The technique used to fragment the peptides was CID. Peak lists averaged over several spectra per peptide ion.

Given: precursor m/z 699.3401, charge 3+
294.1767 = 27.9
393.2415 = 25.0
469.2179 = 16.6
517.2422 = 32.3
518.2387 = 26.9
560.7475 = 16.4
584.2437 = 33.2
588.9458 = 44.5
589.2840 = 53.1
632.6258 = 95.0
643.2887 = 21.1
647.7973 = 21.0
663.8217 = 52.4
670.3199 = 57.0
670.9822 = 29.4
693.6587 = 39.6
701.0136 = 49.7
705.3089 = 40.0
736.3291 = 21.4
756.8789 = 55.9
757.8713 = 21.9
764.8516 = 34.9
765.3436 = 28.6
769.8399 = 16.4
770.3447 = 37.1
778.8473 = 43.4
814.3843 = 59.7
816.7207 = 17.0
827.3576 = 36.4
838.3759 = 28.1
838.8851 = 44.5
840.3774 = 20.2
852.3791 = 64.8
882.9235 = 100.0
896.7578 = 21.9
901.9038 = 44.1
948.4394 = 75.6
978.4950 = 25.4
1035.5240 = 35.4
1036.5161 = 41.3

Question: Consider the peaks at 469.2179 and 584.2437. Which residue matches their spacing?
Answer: With a residue mass of 115.0269, aspartate (D) matches the gap of 115.0258.

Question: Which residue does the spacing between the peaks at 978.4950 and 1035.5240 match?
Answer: The distance between the peaks is 57.0290, which fits the residue mass of glycine (G), 57.0215.

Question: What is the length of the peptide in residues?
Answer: 19 residues long.

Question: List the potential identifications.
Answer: SLMHDSVGPHGGFSFFVFK
Certainty: 0.99

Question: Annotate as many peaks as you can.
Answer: [(294.1767, "y2+"), (393.2415, "y3+"), (469.2179, "b4+"), (584.2437, "b5+"), (588.9458, "y16+++"), (589.2840, "y16+++ M+1"), (632.6258, "y17+++"), (663.8217, "y12++"), (670.3199, "y18+++"), (693.6587, "precursor-NH3+++"), (705.3089, "b14++"), (756.8789, "y14++"), (769.8399, "b15-H2O++"), (770.3447, "b7+"), (778.8473, "b15++"), (814.3843, "y15++"), (827.3576, "b8+"), (852.3791, "b16++"), (882.9235, "y16++"), (901.9038, "b17++"), (948.4394, "y17++"), (978.4950, "y8+"), (1035.5240, "y9+"), (1036.5161, "y9+ M+1")]